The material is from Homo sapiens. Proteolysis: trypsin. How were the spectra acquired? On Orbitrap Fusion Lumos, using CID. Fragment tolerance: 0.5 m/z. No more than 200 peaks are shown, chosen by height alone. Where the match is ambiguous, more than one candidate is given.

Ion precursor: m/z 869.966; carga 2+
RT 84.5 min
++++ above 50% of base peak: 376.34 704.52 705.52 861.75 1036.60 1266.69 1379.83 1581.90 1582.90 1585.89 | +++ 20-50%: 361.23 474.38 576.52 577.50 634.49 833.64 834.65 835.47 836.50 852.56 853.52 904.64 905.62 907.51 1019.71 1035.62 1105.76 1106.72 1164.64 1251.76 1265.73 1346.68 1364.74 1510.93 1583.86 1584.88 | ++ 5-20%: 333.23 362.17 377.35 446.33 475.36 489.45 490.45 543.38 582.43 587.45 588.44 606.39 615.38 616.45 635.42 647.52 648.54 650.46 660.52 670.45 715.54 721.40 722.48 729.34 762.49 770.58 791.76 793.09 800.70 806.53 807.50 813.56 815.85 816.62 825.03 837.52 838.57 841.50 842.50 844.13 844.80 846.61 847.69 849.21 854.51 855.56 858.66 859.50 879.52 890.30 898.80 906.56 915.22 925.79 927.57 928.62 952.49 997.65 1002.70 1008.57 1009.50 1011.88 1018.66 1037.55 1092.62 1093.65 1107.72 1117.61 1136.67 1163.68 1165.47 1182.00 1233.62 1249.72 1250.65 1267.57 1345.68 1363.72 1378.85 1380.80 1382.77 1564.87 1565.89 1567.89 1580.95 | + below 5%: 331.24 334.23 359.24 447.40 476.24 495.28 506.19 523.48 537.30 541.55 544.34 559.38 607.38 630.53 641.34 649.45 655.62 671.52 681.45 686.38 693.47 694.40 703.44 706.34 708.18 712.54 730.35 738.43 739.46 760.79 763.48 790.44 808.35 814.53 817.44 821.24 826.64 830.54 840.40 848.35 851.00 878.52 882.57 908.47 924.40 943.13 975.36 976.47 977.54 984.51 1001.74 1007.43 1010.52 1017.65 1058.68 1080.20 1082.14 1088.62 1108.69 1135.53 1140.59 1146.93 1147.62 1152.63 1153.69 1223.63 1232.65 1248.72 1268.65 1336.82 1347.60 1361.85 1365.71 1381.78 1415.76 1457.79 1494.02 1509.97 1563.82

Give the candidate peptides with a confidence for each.
[+229.1629]-MLC[+57.0215]SNAEGASLK[+229.1629] [99%]

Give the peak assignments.
ion	m/z
y5	704.52
y1	376.34
b7	1035.62
y3	576.52
b1	361.23
b5	835.47
b3	634.49
b2	474.38
y10	1265.73
y9	1105.76
b11-NH3	1346.68
y6	833.64
y7	904.64
y2	489.45
b9	1163.68
b3 iso1	635.42
y8	1018.66
a1	333.23
y11	1378.85
y1 iso1	377.35
b10	1250.65
b4	721.40
a3	606.39
y4	647.52
b8	1092.62
a2	446.33
b1 iso1	362.17
b11	1363.72
b10-NH3	1233.62
b11-H2O	1345.68
b10-H2O	1232.65
y10-NH3	1248.72
b11-NH3 iso1	1347.60
y9-NH3	1088.62
a4	693.47
y4-NH3	630.53
b4-H2O	703.44

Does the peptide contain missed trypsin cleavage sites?
It has none.